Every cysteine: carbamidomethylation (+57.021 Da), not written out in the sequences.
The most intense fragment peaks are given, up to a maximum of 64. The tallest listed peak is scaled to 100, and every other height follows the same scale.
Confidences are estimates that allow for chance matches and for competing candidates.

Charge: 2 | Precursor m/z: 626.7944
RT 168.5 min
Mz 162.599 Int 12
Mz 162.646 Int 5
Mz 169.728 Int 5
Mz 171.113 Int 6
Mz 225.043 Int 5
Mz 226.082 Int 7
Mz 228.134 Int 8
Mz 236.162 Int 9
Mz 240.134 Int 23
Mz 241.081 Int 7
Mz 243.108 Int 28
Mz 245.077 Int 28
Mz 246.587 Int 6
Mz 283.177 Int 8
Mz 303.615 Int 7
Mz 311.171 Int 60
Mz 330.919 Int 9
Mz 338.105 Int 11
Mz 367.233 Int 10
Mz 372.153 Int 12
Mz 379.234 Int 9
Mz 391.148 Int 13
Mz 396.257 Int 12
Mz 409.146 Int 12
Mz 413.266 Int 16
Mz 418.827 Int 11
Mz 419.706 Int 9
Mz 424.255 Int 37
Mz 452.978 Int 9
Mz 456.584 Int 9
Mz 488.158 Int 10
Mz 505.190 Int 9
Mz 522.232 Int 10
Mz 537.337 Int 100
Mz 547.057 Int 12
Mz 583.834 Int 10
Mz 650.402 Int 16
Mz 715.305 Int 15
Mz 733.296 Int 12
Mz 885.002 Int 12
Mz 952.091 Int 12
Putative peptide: GIS(+79.97)ALLLNQED
ID confidence: firm
Alternatives: -
Modified residues: phosphorylation on S3
Chemical formula: C50H86N13O22P
Precursor mass error: -0.4 ppm
Specificity: one end was not made by the enzyme
Residues the ladder does not order: G1-I2, Q9-D11
Ions assigned:
Mz 162.599 Int 12 <unassigned>
Mz 162.646 Int 5 <unassigned>
Mz 169.728 Int 5 <unassigned>
Mz 171.113 Int 6 <b2>
Mz 225.043 Int 5 <unassigned>
Mz 226.082 Int 7 <unassigned>
Mz 228.134 Int 8 <int LN>
Mz 236.162 Int 9 <unassigned>
Mz 240.134 Int 23 <b3-H3PO4>
Mz 241.081 Int 7 <unassigned>
Mz 243.108 Int 28 <int NQ>
Mz 245.077 Int 28 <y2-H2O>
Mz 246.587 Int 6 <unassigned>
Mz 283.177 Int 8 <unassigned>
Mz 303.615 Int 7 <unassigned>
Mz 311.171 Int 60 <b4-H3PO4>
Mz 330.919 Int 9 <unassigned>
Mz 338.105 Int 11 <b3>
Mz 367.233 Int 10 <unassigned>
Mz 372.153 Int 12 <int NQE>
Mz 379.234 Int 9 <unassigned>
Mz 391.148 Int 13 <y3>
Mz 396.257 Int 12 <unassigned>
Mz 409.146 Int 12 <b4>
Mz 413.266 Int 16 <unassigned>
Mz 418.827 Int 11 <unassigned>
Mz 419.706 Int 9 <unassigned>
Mz 424.255 Int 37 <b5-H3PO4>
Mz 452.978 Int 9 <unassigned>
Mz 456.584 Int 9 <unassigned>
Mz 488.158 Int 10 <y4-NH3>
Mz 505.190 Int 9 <y4>
Mz 522.232 Int 10 <b5>
Mz 537.337 Int 100 <b6-H3PO4>
Mz 547.057 Int 12 <unassigned>
Mz 583.834 Int 10 <unassigned>
Mz 650.402 Int 16 <unassigned>
Mz 715.305 Int 15 <unassigned>
Mz 733.296 Int 12 <unassigned>
Mz 885.002 Int 12 <unassigned>
Mz 952.091 Int 12 <unassigned>

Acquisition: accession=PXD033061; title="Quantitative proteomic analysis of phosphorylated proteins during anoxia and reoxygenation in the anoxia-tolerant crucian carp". The sample originates from Carassius carassius. Sample details: material: brain; extract: phosphopeptides (TiO2 enrichment). For digestion, trypsin was used. Instrument of acquisition: Q Exactive.